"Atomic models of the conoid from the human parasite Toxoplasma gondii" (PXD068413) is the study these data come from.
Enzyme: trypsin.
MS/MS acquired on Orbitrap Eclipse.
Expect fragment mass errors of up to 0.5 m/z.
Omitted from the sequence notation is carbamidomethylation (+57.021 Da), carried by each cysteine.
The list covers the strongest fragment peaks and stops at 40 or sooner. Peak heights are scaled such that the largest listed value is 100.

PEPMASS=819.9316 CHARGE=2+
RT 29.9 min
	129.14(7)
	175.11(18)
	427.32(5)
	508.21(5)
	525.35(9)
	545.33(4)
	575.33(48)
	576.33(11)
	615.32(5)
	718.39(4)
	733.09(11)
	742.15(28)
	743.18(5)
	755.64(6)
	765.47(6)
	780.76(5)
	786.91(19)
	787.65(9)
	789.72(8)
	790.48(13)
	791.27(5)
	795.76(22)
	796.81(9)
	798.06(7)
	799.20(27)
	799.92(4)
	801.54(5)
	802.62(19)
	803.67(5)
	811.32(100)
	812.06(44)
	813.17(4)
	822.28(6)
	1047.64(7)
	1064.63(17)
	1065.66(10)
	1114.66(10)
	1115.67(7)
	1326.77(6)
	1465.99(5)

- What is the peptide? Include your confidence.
  - RRPDLTLPDSPSER, probability 99%

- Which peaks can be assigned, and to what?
  y1 175.11, y5 575.33, y10 1114.66, y11++ 615.32, y12 1326.77, y13++ 742.15, b4 525.35, b9 1064.63, b4-NH3 508.21, b9-NH3 1047.64, a1 129.14, b13++ or y13-H2O++ 733.09, precursor-H2O++ 811.32, y5 isotope 576.33, b9 isotope 1065.66, y10 isotope 1115.67

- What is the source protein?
  Kinesin motor domain-containing protein (TGME49_267370, S8EYX5), residues 555 to 568.

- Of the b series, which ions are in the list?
  b4 and b9.

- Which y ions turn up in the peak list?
  y1, y5, y10, y11, y12 and y13.